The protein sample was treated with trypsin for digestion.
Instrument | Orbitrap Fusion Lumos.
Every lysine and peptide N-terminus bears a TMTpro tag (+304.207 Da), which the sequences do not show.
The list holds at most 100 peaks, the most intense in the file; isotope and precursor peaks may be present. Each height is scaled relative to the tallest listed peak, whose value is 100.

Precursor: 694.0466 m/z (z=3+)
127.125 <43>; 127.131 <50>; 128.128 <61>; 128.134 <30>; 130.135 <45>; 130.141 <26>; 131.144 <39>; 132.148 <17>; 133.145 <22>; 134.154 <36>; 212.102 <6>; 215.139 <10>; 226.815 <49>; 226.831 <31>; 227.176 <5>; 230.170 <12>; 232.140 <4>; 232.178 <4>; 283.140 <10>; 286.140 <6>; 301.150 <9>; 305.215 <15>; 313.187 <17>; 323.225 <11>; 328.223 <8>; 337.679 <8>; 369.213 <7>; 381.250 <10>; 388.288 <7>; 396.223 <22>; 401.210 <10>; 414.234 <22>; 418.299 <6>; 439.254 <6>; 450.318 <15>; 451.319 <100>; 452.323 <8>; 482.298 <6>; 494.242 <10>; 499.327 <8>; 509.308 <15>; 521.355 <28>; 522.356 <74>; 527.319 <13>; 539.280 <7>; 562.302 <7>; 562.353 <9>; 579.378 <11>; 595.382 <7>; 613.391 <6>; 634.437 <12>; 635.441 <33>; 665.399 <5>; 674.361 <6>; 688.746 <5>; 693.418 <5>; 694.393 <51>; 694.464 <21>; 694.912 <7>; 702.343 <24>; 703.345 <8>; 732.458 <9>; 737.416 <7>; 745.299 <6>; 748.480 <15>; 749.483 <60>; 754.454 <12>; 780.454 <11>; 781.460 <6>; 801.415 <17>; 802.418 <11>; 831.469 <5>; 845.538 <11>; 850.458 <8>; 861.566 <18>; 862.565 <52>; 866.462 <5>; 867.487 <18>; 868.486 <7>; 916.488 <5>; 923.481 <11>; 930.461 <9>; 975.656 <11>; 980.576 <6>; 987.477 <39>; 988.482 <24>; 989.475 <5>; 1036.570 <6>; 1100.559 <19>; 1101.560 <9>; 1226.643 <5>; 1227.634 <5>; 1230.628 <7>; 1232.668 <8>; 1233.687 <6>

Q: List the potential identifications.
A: M[Oxidation]SYVEGLLSSNQK
Conf.: confident, 99%

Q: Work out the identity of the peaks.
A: y1+ = 451.319; y2+ = 579.378; y4+ = 780.454; y5+ = 867.487; y6+ = 980.576; b2+ = 539.280; b3+ = 702.343; b4+ = 801.415; b5+ = 930.461; b6+ = 987.477; b7+ = 1100.559; y2-NH3+ = 562.353; y5-NH3+ = 850.458; b4-CH4SO+ = 737.416; b5-CH4SO+ = 866.462; b6-CH4SO+ = 923.481; b7-CH4SO+ = 1036.570; int. VEG = 286.140; whole tag = 305.215; reporter = 127.125; reporter = 127.131; reporter = 128.128; reporter = 128.134; reporter = 130.135; reporter = 130.141; reporter = 131.144; reporter = 132.148; reporter = 133.145; reporter = 134.154; y1+ 13C = 452.323; b3+ 13C = 703.345; y4+ 13C = 781.460; b4+ 13C = 802.418; y5+ 13C = 868.486; b6+ 13C = 988.482; b7+ 13C = 1101.560